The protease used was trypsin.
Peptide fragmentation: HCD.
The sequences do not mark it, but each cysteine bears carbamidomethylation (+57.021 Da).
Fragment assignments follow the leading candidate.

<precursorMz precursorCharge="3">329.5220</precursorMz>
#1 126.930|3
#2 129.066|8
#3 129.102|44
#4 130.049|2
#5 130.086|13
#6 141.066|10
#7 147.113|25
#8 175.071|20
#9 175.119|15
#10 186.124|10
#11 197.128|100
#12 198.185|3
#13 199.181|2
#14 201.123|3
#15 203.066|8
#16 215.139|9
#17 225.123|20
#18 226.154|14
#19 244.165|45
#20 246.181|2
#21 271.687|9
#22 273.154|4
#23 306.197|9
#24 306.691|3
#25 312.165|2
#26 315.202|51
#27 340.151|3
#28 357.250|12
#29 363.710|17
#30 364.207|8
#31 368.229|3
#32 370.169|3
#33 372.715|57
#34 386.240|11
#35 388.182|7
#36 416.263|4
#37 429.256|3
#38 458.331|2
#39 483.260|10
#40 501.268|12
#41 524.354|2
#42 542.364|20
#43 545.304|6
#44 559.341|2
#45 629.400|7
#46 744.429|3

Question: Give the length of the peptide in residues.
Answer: It contains 9 residues.

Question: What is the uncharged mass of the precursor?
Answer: (m/z − 1.00728) × 3 = 985.544 Da.

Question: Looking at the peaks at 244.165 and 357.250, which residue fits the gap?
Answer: The separation is 113.085, consistent with leucine or isoleucine (L/I) at residue mass 113.084.

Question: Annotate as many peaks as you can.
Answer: 372.72 -> y7++, 315.20 -> y6++, 244.17 -> y2, 129.10 -> y1-H2O, 147.11 -> y1, 542.36 -> y5, 175.07 -> int DS-CO, 225.12 -> b2-H2O, 363.71 -> y7-H2O++, 226.15 -> y2-H2O, 130.09 -> y1-NH3, 357.25 -> y3, 386.24 -> int SGKL, 186.12 -> int GK, 271.69 -> y5++, 306.20 -> y6-H2O++, 215.14 -> a2, 364.21 -> y7-NH3++, 203.07 -> int DS, 629.40 -> y6, 388.18 -> int DSGK, 273.15 -> int SGK, 429.26 -> y8++, 340.15 -> b3-H2O, 306.69 -> y6-NH3++, 744.43 -> y7

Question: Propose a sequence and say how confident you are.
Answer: ELDSGKLPK
Probability: 99%

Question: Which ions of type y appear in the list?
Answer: y1, y2, y3, y5, y6, y7 and y8.

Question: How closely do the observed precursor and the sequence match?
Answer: Theoretical m/z = 329.5221, thus error = -0.2 ppm.

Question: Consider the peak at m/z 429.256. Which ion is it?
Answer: Peak at m/z 429.256, assigned y8++: the last 8 residues (LDSGKLPK), charge 2+.